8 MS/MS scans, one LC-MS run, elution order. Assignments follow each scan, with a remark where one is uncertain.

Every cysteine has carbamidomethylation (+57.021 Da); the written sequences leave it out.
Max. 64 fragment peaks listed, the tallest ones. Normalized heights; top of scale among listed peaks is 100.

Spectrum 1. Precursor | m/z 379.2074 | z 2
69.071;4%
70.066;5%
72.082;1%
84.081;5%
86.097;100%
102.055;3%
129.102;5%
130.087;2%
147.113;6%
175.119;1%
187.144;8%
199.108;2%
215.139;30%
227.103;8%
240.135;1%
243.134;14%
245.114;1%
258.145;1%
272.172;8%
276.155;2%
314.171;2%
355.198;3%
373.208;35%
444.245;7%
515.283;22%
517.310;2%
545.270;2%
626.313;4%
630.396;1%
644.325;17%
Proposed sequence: unidentified

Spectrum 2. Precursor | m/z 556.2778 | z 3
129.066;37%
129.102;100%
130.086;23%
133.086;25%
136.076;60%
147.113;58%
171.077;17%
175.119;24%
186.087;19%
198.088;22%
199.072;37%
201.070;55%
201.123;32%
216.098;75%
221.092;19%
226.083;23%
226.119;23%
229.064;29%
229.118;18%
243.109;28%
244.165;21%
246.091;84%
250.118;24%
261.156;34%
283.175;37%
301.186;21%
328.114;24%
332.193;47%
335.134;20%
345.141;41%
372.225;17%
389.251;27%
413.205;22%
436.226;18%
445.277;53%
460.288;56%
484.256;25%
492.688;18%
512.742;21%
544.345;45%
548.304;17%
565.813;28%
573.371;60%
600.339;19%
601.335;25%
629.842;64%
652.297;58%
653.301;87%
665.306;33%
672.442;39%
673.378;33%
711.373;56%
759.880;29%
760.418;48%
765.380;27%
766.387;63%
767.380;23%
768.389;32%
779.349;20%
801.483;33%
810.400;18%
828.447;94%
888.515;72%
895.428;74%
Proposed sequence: no reliable match

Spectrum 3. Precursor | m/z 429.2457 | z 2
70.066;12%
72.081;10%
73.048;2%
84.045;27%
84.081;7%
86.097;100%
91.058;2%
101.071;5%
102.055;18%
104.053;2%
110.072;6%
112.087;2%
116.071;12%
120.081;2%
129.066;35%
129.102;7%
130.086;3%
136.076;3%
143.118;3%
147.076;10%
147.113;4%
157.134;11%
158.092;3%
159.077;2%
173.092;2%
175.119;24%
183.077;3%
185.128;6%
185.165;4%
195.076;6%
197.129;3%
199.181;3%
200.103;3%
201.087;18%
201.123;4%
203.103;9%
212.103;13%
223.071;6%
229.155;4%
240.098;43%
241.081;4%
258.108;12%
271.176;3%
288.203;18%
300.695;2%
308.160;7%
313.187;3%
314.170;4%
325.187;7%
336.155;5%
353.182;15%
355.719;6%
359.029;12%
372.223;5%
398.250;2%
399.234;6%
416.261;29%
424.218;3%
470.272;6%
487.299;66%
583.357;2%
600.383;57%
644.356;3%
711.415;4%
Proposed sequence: EQLAQLR
Match probability: 95%
Formula: C36H64N12O12
Assignments: y1 +R 175.119 | y2 +L 288.203 | y3 +Q 416.261 | y4 +A 487.299 | y5 +L 600.383 | y5++ 300.695 | b2 +EQ 258.108 | y1-NH3 158.092 | y2-NH3 271.176 | y3-H2O 398.250 | y3-NH3 399.234 | y4-NH3 470.272 | y5-NH3 583.357 | y6-NH3 711.415 | b2-H2O 240.098 | b2-NH3 241.081 | b3-H2O 353.182 | b4-H2O 424.218 | a1 102.055 | int. LA-CO 157.134 | int. LA 185.128 | int. AQ 200.103 | int. QLA 313.187 | Imm-E-H2O 84.045 | Imm-L/I 86.097 | Imm-Q 101.071 | Imm-R-NH3 112.087

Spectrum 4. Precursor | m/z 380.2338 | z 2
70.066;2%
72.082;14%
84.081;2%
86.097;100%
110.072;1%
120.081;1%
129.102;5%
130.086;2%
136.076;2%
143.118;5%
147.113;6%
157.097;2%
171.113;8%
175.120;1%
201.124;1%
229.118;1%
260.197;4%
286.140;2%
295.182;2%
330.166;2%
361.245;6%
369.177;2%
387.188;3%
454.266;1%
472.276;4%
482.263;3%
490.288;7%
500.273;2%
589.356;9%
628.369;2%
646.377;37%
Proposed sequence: LGSELIK
Match probability: 70%
Also possible: another sequence or form - 30%
Assignments: y1 +K 147.113 | y2 +I 260.197 | y5 +SEL 589.356 | y5++ 295.182 | y6 +G 646.377 | b2 +LG 171.113 | b4 +SE 387.188 | b5 +L 500.273 | y1-H2O 129.102 | y1-NH3 130.086 | y6-H2O 628.369 | b4-H2O 369.177 | b5-H2O 482.263 | a2 143.118 | a5 472.276 | int. SEL 330.166 | Imm-K-NH3 84.081 | Imm-L/I 86.097

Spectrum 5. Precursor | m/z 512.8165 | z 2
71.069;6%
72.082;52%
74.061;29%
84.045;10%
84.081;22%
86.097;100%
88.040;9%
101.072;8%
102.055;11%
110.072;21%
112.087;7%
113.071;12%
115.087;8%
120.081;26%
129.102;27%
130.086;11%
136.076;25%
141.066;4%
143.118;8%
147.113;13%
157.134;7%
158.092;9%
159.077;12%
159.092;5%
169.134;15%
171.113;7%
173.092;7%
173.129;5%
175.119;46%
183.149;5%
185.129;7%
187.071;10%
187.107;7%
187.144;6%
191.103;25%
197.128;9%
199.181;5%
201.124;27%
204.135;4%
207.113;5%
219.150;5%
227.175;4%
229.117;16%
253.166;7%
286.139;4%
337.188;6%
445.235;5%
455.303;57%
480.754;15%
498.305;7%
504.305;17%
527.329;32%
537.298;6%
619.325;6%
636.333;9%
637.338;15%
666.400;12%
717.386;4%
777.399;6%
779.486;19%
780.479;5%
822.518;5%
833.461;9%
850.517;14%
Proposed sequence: DLLRPALAR
Match probability: 80%
Also possible: another sequence or form - 20%
Assignments: y1 +R 175.119 | y5 527.329 | y8++ +LLR 455.303 | b2 +DL 229.117 | b4 +LR 498.305 | b6 +PA 666.400 | b7 +L 779.486 | b8 +A 850.517 | y1-NH3 158.092 | a1 88.040 | a2 201.124 | a8 822.518 | p-NH3++ 504.305 | Imm-L/I 86.097 | Imm-R-NH3 112.087

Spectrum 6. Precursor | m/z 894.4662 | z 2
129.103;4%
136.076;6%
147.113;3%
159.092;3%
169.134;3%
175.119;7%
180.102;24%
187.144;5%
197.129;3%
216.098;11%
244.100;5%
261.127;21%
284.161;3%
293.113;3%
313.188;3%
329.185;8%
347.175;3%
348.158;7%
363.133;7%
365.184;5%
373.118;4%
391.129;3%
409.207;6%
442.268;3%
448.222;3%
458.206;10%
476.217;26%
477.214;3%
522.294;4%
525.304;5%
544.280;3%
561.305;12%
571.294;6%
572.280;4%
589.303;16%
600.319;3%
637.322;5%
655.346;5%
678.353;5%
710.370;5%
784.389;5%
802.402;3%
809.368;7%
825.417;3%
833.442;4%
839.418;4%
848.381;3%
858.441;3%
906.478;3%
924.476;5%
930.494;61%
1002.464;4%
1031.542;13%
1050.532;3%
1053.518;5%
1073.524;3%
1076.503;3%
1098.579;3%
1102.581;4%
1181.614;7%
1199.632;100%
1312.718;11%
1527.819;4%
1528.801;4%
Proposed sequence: no peptide assigned

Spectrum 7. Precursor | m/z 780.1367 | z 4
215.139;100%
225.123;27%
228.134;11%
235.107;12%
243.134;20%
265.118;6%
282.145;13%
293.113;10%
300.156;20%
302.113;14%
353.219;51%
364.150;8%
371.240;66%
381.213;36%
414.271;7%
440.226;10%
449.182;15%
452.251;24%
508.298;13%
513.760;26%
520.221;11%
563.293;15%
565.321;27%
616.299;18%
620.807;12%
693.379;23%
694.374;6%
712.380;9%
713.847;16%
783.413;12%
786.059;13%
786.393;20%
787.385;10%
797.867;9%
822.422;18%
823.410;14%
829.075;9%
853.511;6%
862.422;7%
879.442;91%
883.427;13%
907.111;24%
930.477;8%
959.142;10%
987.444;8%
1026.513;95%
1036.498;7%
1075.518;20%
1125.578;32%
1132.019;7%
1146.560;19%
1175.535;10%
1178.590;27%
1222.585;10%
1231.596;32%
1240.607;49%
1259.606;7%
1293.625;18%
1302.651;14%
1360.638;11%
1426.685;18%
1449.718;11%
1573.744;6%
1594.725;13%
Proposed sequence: unknown

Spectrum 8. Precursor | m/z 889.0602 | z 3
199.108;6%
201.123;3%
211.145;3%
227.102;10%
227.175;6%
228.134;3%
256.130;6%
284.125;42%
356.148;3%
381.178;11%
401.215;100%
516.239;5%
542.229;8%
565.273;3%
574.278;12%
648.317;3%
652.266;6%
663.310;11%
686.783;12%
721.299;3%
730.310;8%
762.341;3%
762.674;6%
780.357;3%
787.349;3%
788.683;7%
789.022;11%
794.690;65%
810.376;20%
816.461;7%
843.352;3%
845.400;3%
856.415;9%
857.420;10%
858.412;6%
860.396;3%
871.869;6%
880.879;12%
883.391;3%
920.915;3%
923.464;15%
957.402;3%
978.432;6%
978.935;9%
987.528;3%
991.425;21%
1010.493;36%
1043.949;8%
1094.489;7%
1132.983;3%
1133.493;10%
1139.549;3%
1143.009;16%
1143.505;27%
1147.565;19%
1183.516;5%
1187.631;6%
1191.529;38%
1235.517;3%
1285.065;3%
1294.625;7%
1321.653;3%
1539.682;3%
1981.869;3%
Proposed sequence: unknown

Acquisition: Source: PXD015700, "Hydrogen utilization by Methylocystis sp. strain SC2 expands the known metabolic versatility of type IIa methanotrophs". Organism: Methylocystis hydrogenophila. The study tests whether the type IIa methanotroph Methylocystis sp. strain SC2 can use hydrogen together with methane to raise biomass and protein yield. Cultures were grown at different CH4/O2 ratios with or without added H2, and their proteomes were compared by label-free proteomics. Sample conditions: strain: SC2; material: cells. enzyme=trypsin. MS used: Q Exactive.